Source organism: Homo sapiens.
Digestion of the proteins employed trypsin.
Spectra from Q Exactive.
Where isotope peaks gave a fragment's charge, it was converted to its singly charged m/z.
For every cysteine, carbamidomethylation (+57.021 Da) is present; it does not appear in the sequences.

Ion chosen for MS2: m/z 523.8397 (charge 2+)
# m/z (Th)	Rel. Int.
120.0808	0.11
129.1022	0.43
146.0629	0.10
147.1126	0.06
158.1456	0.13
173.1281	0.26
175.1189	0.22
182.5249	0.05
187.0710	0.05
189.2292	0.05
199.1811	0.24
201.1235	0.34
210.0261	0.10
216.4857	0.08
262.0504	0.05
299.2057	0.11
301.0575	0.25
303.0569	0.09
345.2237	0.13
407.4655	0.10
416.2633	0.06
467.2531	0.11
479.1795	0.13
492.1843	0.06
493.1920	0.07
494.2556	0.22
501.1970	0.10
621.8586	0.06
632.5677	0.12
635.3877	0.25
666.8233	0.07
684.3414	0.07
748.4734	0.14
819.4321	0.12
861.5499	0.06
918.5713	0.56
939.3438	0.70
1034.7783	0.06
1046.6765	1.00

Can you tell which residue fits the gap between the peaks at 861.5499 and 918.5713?
Observed 57.0214, residue mass 57.0215, matched to glycine (G).

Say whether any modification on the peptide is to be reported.
No modifications to list.

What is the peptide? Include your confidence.
KGIILFISR - 99%

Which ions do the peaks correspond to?
120.0808,immonium F
175.1189,y(1)+
299.2057,b(3)+
635.3877,y(5)+
748.4734,y(6)+
861.5499,y(7)+
918.5713,y(8)+

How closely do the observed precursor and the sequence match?
The expected m/z is 523.8397, making the error 0.0 ppm.